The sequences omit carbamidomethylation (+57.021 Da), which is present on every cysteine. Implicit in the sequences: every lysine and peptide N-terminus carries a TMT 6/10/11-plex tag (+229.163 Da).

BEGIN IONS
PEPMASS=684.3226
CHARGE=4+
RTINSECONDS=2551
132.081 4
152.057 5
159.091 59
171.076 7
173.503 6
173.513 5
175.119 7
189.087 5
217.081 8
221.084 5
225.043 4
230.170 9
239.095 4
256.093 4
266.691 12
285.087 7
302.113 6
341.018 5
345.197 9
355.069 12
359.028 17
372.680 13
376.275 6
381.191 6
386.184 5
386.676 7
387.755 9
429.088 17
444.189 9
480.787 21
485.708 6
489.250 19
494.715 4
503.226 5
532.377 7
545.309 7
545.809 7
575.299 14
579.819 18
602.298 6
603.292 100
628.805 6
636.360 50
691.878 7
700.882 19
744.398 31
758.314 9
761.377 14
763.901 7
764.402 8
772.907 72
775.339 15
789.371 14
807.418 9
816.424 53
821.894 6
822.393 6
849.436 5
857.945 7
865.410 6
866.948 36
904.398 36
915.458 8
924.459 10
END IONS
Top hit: DSGNWDTSGSELS(+79.97)EGELEKR (99%)
Modifications: phosphorylation on S13 | Mass error: +2.8 ppm | Intensity explained: 74% | From protein: Pre-mRNA-processing factor 40 homolog A (PRPF40A, O75400) | Residues: 926-945 | Residues whose order the peaks leave open: S2-G3, G9-L12, G15-E16, L17-E18
Peak assignments: imm(W) (159.091), internal-TS-H2O (171.076), y1 (175.119), internal-TS (189.087), internal-DT (217.081), tag ion (230.170), y2^2+ (266.691), internal-WD (302.113), b1 (345.197), y4^2+ (387.755), y6^2+ (480.787), b3 (489.250), y2 (532.377), y7^2+ (545.309), y7^2+ 13C (545.809), a4 (575.299), y8-H3PO4^2+ (579.819), b4 (603.292), y8^2+ (628.805), y9-H3PO4^2+ (636.360), y10-H3PO4^2+ (700.882), y11-H3PO4^2+ (744.398), a5 (761.377), y12-H3PO4^2+ (772.907), b5 (789.371), y13-H3PO4^2+ (816.424), y12^2+ (821.894), y12^2+ 13C (822.393), y13^2+ (865.410), y14-H3PO4^2+ (866.948), b6 (904.398), y15-H3PO4^2+ (924.459)

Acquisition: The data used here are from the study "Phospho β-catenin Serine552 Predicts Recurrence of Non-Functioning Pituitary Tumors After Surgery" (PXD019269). This sample is of Homo sapiens origin. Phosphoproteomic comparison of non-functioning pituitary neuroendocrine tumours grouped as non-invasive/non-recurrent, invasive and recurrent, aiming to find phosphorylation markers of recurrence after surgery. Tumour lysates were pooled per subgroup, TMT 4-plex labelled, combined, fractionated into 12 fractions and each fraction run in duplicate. The sample: material: pituitary tumour tissue; clinical group: non-functioning pituitary tumour; extract: TiO2 phosphopeptide enrichment; tmt channels: non-invasive/non-recurrent (126), invasive (127, 129), recurrent (130); fraction: bRPLC fraction 5. Digestion of the proteins employed trypsin. Fragmentation was carried out by HCD, with LTQ Orbitrap as the instrument.